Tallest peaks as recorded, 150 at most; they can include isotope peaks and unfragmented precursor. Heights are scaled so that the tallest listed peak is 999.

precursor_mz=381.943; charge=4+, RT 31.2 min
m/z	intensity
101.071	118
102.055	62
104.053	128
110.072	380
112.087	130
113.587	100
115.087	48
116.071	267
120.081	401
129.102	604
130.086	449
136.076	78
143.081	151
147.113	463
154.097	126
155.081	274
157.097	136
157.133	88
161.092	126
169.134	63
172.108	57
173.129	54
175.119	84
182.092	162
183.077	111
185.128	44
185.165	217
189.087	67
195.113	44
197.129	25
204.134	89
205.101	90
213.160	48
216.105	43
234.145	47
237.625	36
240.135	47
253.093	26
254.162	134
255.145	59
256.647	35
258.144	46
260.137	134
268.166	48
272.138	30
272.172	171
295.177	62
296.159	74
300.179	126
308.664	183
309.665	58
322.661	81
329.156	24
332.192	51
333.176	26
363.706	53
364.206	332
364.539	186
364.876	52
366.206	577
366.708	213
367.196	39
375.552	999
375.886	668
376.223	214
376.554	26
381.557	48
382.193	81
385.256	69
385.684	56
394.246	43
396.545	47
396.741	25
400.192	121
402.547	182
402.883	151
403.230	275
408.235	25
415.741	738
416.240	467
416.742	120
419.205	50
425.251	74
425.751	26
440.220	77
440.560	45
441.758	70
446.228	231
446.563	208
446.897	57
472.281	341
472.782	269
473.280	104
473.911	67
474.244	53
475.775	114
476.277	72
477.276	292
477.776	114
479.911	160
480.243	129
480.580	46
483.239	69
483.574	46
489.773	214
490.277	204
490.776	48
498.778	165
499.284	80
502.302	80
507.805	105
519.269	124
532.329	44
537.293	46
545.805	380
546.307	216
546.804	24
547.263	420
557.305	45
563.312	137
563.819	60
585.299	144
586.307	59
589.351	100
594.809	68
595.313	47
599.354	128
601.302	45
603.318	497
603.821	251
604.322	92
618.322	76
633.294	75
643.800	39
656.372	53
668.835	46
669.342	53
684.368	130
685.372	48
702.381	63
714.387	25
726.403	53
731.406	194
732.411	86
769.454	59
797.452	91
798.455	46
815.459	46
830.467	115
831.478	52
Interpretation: STMDHARHGFLPR
Conf.: very strong
Share of listed intensity explained: 29%
Measured neutral mass: 1523.743 Da
Termini: one end was not made by the enzyme
Residues whose order the peaks leave open: none
Assigned peaks:
* 104.053 = M immonium
* 110.072 = H immonium
* 112.087 = R-NH3 immonium
* 120.081 = F immonium
* 161.092 = a2
* 175.119 = y1
* 189.087 = b2
* 254.162 = y2-H2O
* 255.145 = y2-NH3
* 272.172 = y2
* 295.177 = y5++
* 363.706 = y6++
* 364.206 = y9+++
* 364.539 = y9+++ 13C
* 364.876 = y9+++ 13C2
* 385.256 = y3
* 402.547 = y10+++
* 402.883 = y10+++ 13C
* 441.758 = y7++
* 446.228 = y11+++
* 446.563 = y11+++ 13C
* 446.897 = y11+++ 13C2
* 477.276 = y8++
* 477.776 = y8++ 13C
* 479.911 = y12+++
* 480.243 = y12+++ 13C
* 480.580 = y12+++ 13C2
* 532.329 = y4
* 537.293 = y9-NH3++
* 545.805 = y9++
* 546.307 = y9++ 13C
* 546.804 = y9++ 13C2
* 589.351 = y5
* 594.809 = y10-NH3++
* 595.313 = y10-NH3++ 13C
* 603.318 = y10++
* 603.821 = y10++ 13C
* 604.322 = y10++ 13C2
* 668.835 = y11++
* 669.342 = y11++ 13C
* 726.403 = y6

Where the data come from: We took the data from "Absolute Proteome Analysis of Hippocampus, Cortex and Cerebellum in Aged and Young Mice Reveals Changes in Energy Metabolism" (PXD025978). Sample from Mus musculus. Experimental condition: strain: C57BL/10J; extract: SDS lysate, MED FASP LysC and trypsin digest. The digesting enzyme was trypsin. The peptide ions were fragmented by HCD; the mass spectrometer was Q Exactive HF.